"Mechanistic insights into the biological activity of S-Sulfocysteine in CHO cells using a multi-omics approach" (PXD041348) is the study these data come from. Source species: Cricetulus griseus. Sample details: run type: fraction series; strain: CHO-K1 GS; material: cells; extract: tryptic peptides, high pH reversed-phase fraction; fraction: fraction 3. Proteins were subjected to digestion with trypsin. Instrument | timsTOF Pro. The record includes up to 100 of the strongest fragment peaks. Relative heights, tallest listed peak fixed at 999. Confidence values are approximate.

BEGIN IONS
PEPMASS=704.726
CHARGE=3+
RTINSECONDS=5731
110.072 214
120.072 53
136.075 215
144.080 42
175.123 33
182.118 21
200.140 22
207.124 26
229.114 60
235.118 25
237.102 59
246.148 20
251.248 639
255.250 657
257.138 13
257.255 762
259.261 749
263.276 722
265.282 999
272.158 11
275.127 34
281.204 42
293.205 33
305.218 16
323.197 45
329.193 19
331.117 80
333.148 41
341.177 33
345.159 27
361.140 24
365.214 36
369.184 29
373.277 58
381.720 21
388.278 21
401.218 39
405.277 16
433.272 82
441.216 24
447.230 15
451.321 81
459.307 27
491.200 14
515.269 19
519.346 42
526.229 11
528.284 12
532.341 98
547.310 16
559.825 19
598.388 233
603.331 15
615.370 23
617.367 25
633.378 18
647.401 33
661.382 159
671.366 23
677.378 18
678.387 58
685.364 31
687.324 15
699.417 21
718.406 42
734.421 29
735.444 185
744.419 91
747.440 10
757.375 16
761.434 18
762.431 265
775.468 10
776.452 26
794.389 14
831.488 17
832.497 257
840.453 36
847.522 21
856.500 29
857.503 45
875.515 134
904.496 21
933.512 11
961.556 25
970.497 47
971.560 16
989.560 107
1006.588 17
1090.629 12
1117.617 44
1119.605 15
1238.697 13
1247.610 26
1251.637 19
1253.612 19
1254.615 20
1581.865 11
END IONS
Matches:
1. [+304.2071]-QVETLNQYPHFK[+304.2071] | 99%
Monoisotopic mass: 2111.1661 Da
Explained intensity: 26%
Bond coverage: 11 of 11
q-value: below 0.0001
Precursor neutral mass: 2111.156 Da
Peak labels:
immonium H: 110.072
immonium Y: 136.075
a1: 405.277
b1: 433.272
y1: 451.321
b2: 532.341
y2: 598.388
b3: 661.382
y3: 735.444
b4-H2O: 744.419
b4: 762.431
y4: 832.497
y11^2: 840.453
a5: 847.522
b5-H2O: 857.503
b5: 875.515
b6: 989.560
b7: 1117.617